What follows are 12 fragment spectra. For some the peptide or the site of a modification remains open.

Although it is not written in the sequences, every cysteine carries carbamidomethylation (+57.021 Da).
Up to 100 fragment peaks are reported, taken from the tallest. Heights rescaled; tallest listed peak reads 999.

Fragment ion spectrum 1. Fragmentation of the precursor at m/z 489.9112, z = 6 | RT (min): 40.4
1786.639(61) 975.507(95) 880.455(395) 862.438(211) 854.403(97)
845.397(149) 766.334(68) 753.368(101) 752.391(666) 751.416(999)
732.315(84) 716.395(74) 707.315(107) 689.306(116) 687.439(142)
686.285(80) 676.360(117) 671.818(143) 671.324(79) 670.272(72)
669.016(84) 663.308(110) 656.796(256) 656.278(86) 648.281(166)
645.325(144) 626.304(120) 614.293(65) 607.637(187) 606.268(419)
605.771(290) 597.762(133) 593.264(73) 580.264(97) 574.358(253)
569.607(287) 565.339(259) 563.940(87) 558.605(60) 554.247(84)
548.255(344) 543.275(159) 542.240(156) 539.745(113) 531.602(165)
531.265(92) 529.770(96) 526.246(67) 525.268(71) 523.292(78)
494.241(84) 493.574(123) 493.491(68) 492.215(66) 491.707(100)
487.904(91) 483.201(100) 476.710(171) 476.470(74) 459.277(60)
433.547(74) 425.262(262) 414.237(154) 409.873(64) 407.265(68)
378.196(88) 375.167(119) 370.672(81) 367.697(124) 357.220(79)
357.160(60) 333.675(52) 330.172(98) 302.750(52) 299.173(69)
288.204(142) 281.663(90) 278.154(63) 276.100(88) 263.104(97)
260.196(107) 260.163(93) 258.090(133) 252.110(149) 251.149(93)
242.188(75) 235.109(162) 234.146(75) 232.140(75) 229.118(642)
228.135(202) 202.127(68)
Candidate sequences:
1. MGSVEEAVQALIDLHNHDLGENHHLR [99%]
Mods: none | Elemental formula: C124H196N40O41S | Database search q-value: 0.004
Ion assignments:
b_3-H2O: 258.090
b_3: 276.100
y_4^2: 281.663
y_2: 288.204
y_5-NH3^2: 330.172
b_4-H2O: 357.160
b_4: 375.167
y_10^3: 409.873
y_3: 425.262
y_12^3: 493.574
y_13^3: 531.265
y_13^3 isotope: 531.602
y_14^3: 569.607
y_10^2: 614.293
y_11^2: 671.324
y_5: 676.360
b_7-H2O: 686.285
y_7-NH3: 845.397
y_7: 862.438
y_8: 975.507

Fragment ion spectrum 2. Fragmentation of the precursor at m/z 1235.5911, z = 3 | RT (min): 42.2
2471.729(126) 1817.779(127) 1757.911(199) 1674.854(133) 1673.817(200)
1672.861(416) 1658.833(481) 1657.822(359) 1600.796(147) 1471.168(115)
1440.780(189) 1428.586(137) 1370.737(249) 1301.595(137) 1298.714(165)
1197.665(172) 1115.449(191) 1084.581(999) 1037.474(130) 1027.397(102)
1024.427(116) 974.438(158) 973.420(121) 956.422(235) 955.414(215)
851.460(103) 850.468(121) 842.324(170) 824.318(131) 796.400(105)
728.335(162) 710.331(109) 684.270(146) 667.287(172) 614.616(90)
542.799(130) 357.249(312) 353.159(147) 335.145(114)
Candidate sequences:
1. SQHTDDSALCMSLSGLNQVGCAATLPHSSAFTPLK selected as M+3 [90%]
Mods: only the fixed ones | Elemental formula: C155H249N45O54S3 | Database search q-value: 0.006
Ion assignments:
b_3-H2O: 335.145
b_3: 353.159
y_3: 357.249
y_10^2: 542.799
b_6: 684.270
b_8-H2O: 824.318
b_8: 842.324
y_8: 850.468
b_9: 955.414
b_9 isotope: 956.422
b_18^2: 973.420
y_10: 1084.581
b_10: 1115.449
y_11: 1197.665
y_12: 1298.714
b_13-H2O: 1428.586
y_14: 1440.780
y_15: 1600.796
y_16: 1657.822
y_16 isotope: 1658.833
b_17: 1817.779

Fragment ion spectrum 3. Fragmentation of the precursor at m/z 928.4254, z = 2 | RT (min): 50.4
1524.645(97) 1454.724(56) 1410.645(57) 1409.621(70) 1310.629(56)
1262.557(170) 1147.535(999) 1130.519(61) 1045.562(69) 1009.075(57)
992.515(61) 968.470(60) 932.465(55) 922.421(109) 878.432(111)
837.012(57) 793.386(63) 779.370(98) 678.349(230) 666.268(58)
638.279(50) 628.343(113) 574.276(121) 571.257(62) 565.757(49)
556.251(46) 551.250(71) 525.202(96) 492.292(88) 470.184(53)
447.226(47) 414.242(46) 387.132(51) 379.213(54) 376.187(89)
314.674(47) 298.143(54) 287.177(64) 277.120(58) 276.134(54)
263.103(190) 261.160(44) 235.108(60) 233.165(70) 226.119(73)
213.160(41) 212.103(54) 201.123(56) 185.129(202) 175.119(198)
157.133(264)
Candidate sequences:
1. ALFDFDPQEDGELGFR [99%]
Mods: none | Elemental formula: C84H118N20O28 | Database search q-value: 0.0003
Ion assignments:
a_2: 157.133
y_1: 175.119
b_2: 185.129
internal PQ: 226.119
internal LF-CO: 233.165
internal FD-CO: 235.108
internal LF: 261.160
internal FD: 263.103
internal LFD: 376.187
y_3: 379.213
b_4: 447.226
internal DPQE: 470.184
y_4: 492.292
y_10-NH3^2: 565.757
y_10^2: 574.276
y_6: 678.349
y_7: 793.386
y_8: 922.421
y_10-NH3: 1130.519
y_10: 1147.535
y_11: 1262.557
y_12: 1409.621
y_13: 1524.645

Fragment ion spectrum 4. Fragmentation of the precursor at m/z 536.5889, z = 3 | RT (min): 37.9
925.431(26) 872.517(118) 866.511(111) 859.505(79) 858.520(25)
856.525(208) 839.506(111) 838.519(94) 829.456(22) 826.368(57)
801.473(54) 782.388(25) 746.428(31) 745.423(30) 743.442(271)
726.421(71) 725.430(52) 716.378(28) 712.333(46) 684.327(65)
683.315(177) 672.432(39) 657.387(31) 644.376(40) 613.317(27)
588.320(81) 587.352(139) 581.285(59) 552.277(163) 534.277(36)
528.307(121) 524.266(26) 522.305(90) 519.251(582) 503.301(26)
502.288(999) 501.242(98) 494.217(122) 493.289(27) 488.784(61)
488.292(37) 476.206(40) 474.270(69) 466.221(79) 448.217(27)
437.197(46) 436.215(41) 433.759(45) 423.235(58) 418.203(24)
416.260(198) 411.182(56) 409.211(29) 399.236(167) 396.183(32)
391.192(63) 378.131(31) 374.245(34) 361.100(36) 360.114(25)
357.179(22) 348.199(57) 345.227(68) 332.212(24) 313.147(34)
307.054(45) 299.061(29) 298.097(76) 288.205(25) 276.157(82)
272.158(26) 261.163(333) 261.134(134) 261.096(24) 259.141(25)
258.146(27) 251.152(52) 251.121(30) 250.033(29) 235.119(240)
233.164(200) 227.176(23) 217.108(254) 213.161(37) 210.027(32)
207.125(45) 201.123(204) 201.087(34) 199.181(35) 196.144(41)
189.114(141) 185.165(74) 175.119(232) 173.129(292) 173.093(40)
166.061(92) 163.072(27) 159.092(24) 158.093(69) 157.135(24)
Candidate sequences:
1. CHLLGMNVMEFTR [90%]
Mods: only the fixed ones | Elemental formula: C68H110N20O19S3 | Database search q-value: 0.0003
Ion assignments:
y_1-NH3: 158.093
y_1: 175.119
y_2-NH3: 259.141
b_2: 298.097
b_3: 411.182
y_3: 423.235
b_4: 524.266
y_4: 552.277
b_5: 581.285
y_5: 683.315
b_6: 712.333
y_6: 782.388
b_7: 826.368
b_8: 925.431

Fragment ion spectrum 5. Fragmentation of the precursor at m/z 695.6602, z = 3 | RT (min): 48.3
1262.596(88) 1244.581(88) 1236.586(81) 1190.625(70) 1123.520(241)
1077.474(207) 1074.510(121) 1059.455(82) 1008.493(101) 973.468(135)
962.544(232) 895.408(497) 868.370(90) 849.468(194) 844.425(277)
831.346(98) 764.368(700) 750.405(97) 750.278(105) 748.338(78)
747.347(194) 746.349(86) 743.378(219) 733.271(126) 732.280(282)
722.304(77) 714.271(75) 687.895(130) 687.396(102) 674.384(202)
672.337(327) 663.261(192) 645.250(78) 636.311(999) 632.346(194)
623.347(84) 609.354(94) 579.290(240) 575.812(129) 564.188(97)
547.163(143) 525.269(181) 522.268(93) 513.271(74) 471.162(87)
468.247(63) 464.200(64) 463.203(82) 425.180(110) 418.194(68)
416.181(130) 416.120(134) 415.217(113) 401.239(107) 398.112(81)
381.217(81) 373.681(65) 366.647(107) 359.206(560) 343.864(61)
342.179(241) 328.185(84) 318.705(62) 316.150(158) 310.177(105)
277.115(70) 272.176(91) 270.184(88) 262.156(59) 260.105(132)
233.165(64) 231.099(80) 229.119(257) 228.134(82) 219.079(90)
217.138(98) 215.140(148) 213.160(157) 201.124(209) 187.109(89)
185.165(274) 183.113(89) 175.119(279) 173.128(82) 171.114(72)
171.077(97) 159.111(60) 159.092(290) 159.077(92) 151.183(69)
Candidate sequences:
1. QCSGMVSVLDLMQGGYPSR [99%]
Mods: only the fixed ones | Elemental formula: C86H141N25O29S3 | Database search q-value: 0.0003
Ion assignments:
internal VS-CO: 159.111
y_1: 175.119
internal VL-CO: 185.165
internal VS: 187.109
internal LD-CO: 201.124
internal VL: 213.160
internal LD: 229.119
internal MQ: 260.105
y_2: 262.156
internal VLD: 328.185
y_3-NH3: 342.179
y_3: 359.206
y_7-H2O^2: 373.681
internal SVLD: 415.217
b_4-NH3: 416.120
y_4: 522.268
b_5-NH3: 547.163
b_5: 564.188
y_5: 579.290
y_6: 636.311
b_6-H2O: 645.250
b_6: 663.261
b_7-H2O: 732.280
b_7-NH3: 733.271
y_7-H2O: 746.349
y_7-NH3: 747.347
y_7: 764.368
b_8-H2O: 831.346
y_8: 895.408
y_9: 1008.493
b_10-H2O: 1059.455
b_10: 1077.474
y_10: 1123.520
y_11: 1236.586

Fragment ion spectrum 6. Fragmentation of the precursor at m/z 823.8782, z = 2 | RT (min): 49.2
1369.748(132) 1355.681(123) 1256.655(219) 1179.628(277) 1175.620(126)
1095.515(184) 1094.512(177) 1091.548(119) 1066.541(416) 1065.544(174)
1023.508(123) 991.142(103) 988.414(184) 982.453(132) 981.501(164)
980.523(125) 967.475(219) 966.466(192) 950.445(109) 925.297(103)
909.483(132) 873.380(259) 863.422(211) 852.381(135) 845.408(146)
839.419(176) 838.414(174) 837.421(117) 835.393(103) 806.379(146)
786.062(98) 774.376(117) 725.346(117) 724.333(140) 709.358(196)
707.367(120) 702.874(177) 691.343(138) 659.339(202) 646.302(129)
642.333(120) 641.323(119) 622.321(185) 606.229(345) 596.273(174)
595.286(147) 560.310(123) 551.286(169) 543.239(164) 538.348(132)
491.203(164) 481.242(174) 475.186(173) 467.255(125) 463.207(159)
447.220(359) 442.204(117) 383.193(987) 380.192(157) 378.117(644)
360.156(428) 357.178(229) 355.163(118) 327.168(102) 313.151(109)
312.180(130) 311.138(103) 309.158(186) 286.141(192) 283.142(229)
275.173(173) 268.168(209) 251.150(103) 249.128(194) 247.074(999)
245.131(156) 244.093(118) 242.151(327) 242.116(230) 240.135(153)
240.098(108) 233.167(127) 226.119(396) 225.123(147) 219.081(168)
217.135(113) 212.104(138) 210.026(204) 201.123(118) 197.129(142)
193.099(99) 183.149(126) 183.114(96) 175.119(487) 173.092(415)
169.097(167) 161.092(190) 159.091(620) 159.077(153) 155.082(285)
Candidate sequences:
1. MDMLDPGLDPAASATAA [80%]
Ion assignments:
y_2: 161.092
a_2: 219.081
b_2: 247.074
b_3: 378.117
a_4: 463.207
b_4: 491.203
b_5: 606.229
y_8-H2O: 641.323
y_8: 659.339
y_9: 774.376
b_8: 873.380
b_9: 988.414
y_12-H2O: 1023.508

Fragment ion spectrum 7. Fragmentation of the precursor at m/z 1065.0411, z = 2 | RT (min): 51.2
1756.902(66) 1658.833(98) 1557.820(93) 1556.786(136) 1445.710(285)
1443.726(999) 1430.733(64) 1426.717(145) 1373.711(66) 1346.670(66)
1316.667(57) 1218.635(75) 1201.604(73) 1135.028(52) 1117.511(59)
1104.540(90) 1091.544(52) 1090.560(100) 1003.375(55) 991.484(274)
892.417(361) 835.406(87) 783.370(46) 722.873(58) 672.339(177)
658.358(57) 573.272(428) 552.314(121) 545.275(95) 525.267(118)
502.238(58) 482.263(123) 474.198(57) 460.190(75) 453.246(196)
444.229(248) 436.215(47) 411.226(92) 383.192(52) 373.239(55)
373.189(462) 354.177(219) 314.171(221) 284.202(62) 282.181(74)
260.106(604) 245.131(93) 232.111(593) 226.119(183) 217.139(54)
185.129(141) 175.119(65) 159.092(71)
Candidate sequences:
1. CVLAEIPQQVVGYFNTYK [99%]
Mods: only the fixed ones | Elemental formula: C98H149N23O28S | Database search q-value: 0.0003
Ion assignments:
internal LA: 185.129
internal PQ: 226.119
a_2: 232.111
b_2: 260.106
internal LAE: 314.171
internal PQQ: 354.177
b_3: 373.189
y_3: 411.226
b_4: 444.229
internal PQQV: 453.246
y_4: 525.267
a_5: 545.275
internal PQQVV: 552.314
b_5: 573.272
y_5: 672.339
y_6: 835.406
y_7: 892.417
y_8: 991.484
y_9: 1090.560
y_10-NH3: 1201.604
y_10: 1218.635
y_11: 1346.670
y_12-NH3: 1426.717
y_12: 1443.726
y_13: 1556.786
y_15: 1756.902

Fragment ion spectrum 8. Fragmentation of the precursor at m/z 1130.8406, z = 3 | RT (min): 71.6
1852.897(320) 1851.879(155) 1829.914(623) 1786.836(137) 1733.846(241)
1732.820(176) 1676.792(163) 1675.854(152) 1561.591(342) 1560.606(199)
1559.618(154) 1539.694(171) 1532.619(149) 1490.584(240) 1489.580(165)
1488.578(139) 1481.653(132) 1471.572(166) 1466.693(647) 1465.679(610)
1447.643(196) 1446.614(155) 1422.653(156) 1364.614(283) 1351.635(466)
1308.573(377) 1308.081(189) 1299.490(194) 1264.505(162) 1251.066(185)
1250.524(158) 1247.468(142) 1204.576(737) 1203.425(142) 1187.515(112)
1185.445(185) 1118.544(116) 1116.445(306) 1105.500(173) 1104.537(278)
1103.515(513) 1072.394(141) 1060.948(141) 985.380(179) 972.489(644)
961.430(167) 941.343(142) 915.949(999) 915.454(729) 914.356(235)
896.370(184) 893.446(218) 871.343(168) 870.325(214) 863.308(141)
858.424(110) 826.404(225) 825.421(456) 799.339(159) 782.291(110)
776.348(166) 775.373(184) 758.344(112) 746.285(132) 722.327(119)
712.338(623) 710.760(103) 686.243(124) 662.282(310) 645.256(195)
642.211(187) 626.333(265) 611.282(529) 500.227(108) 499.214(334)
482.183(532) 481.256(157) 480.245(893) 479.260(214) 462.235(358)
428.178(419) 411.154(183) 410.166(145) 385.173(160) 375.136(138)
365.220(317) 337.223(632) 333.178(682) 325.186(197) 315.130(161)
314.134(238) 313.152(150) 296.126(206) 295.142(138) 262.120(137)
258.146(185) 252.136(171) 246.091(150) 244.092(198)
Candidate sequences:
1. NPTDAYLDAMMNEAPGPINFTMFLTMFGEK and an aluminium ion in place of three protons (+23.958 Da), position not fixed by the fragments [90%]
Ion assignments:
internal NE: 244.092
internal MN: 246.091
internal PGP: 252.136
y_2-H2O: 258.146
internal NF: 262.120
b_3-H2O: 295.142
b_3-NH3: 296.126
b_3: 313.152
internal PTD: 314.134
internal NEA: 315.130
internal PIN: 325.186
y_3: 333.178
internal PGPI: 365.220
internal MNE: 375.136
internal PTDA: 385.173
b_4-H2O: 410.166
b_4-NH3: 411.154
b_4: 428.178
y_4-H2O: 462.235
internal PGPIN: 479.260
y_4: 480.245
b_5-NH3: 482.183
b_5: 499.214
y_5: 611.282
internal PGPINF: 626.333
b_6-NH3: 645.256
b_6: 662.282
y_6: 712.338
b_7-NH3: 758.344
b_7: 775.373
y_7: 825.421
y_15-NH3^2: 858.424
b_8: 914.356
y_16^2: 915.454
y_16^2 isotope: 915.949
y_8: 972.489
b_9: 985.380
y_9: 1103.515
b_10: 1116.445
y_10: 1204.576
b_11: 1247.468
y_23^2: 1308.573
y_11: 1351.635
y_25^2: 1446.614
y_12: 1465.679
y_12 isotope: 1466.693
y_27^2: 1539.694
b_14: 1561.591
y_14: 1675.854
y_15: 1732.820
y_16: 1829.914

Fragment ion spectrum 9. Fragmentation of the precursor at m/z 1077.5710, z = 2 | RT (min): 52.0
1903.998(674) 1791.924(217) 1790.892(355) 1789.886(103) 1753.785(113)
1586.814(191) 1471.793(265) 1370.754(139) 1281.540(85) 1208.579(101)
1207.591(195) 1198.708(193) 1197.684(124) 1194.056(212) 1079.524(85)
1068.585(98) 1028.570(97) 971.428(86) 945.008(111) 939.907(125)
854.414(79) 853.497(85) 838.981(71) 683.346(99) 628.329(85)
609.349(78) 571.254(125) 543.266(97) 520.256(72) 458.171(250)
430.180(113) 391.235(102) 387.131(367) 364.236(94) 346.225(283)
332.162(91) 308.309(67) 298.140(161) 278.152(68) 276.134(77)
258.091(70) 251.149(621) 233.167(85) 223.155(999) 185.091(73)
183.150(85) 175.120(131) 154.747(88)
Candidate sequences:
1. HILGFDTGDAVLN[Deamidated]EAAQILR [50%]
2. HILGFDTGDAVLNEAAQ[Deamidated]ILR [20%]
Ion assignments for the first candidate:
y_1: 175.120
a_2: 223.155
b_2: 251.149
b_3-H2O: 346.225
b_3: 364.236
b_6: 683.346
y_9: 1028.570
y_13: 1370.754
y_14: 1471.793
y_15: 1586.814
y_17: 1790.892
y_18: 1903.998

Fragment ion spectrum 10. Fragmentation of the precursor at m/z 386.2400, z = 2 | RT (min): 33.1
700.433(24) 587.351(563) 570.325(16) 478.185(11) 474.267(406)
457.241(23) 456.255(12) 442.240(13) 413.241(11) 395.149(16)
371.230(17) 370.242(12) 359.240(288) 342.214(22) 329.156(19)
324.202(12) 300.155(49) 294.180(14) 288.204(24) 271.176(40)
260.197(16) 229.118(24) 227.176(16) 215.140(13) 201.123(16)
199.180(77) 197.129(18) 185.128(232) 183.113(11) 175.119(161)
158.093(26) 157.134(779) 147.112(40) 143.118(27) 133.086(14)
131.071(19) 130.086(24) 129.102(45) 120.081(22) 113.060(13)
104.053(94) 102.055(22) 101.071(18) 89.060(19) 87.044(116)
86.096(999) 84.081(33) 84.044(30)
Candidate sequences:
1. ALIDALR [99%]
Mods: none | Elemental formula: C34H62N10O10 | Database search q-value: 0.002
Ion assignments:
Imm-L/I: 86.096
a_2: 157.134
y_1-NH3: 158.093
y_1: 175.119
b_2: 185.128
internal LI-CO: 199.180
internal ID-CO: 201.123
internal LI: 227.176
internal ID: 229.118
y_2-NH3: 271.176
y_2: 288.204
y_5^2: 294.180
internal IDA: 300.155
y_3-NH3: 342.214
y_3: 359.240
b_4: 413.241
y_4-H2O: 456.255
y_4-NH3: 457.241
y_4: 474.267
y_5-NH3: 570.325
y_5: 587.351
y_6: 700.433

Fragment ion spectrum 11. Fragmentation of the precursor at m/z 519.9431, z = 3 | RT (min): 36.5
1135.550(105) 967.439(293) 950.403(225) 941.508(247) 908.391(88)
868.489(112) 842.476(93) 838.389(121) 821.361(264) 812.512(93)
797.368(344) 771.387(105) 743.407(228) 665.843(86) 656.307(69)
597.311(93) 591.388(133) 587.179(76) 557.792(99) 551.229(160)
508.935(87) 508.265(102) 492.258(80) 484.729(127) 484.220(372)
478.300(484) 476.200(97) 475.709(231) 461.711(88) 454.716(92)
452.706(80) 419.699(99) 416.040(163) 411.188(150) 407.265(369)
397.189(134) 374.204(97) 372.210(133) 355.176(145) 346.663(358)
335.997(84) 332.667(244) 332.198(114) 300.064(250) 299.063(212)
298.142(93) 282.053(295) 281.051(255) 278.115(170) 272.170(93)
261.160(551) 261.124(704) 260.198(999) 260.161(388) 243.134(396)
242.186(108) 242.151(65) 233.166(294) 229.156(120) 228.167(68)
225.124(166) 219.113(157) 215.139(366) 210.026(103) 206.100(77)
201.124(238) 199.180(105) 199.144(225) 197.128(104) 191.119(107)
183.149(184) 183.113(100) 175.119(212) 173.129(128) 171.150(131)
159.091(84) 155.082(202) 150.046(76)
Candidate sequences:
1. KVESLQEEIAFLK plus an aluminium ion in place of three protons (+23.958 Da), site not determined [90%]
Ion assignments:
b_2: 228.167
y_2-H2O: 242.186
y_2: 260.198
internal IAF: 332.198
b_6-NH3^2: 346.663
b_6^2: 355.176
y_3: 407.265
b_7-NH3^2: 411.188
b_7^2: 419.699
b_8-NH3^2: 475.709
y_4: 478.300
b_8^2: 484.220
y_5: 591.388
b_7-NH3: 821.361
b_7: 838.389
b_8-NH3: 950.403
b_8: 967.439

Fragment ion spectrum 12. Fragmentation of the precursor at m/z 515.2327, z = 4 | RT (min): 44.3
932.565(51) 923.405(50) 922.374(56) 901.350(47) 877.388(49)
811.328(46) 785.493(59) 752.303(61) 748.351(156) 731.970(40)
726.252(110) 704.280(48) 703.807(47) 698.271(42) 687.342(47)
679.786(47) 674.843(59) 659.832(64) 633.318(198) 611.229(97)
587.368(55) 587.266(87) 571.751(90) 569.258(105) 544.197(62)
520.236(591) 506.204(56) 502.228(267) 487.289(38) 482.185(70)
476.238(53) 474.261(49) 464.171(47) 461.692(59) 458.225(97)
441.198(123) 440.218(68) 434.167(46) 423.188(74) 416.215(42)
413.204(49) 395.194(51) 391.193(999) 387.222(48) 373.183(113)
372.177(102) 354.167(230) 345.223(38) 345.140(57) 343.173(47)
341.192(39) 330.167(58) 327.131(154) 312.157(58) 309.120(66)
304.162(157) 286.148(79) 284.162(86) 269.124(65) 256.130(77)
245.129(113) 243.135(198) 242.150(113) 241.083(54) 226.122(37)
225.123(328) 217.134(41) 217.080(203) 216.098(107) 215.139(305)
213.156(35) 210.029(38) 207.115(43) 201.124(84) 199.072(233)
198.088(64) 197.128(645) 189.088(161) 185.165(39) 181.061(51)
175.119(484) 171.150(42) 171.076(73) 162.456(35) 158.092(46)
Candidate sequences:
1. ELESQISELQEDLESER, carrying an aluminium ion in place of three protons (+23.958 Da) at an undetermined site [90%]
Ion assignments:
y_1-NH3: 158.092
y_1: 175.119
internal ES-CO: 189.088
internal SQ-H2O: 198.088
internal ES-H2O: 199.072
internal IS: 201.124
a_2: 215.139
internal SQ: 216.098
internal ES: 217.080
b_2-H2O: 225.123
internal QI: 242.150
b_2: 243.135
y_2-H2O: 286.148
y_2: 304.162
internal LES-H2O: 312.157
internal ESQ-H2O: 327.131
internal LES: 330.167
internal ESQ: 345.140
b_3-H2O: 354.167
b_3: 372.177
y_3-H2O: 373.183
y_3: 391.193
internal SQIS: 416.215
b_4-H2O: 441.198
internal LESQ: 458.225
y_4-H2O: 502.228
y_8-H2O^2: 506.204
y_4: 520.236
b_5-H2O: 569.258
y_9^2: 571.751
b_5: 587.266
y_5: 633.318
y_11^2: 679.786
y_6: 748.351
y_7: 901.350

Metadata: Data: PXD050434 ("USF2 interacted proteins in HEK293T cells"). The sample was taken from Homo sapiens. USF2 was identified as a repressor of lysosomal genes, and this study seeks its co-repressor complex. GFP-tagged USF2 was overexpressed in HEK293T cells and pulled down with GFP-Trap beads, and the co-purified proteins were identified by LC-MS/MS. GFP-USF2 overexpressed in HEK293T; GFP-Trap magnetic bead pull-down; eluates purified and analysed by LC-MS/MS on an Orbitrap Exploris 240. Recorded for this sample: strain: HEK293T; material: cells; genotype: overexpression of GFP-USF2; treatment: GFP-Trap pull-down (bait GFP-USF2); extract: GFP-Trap eluate. The sample was digested using trypsin. MS2 spectra: HCD, acquired on Orbitrap Exploris 240.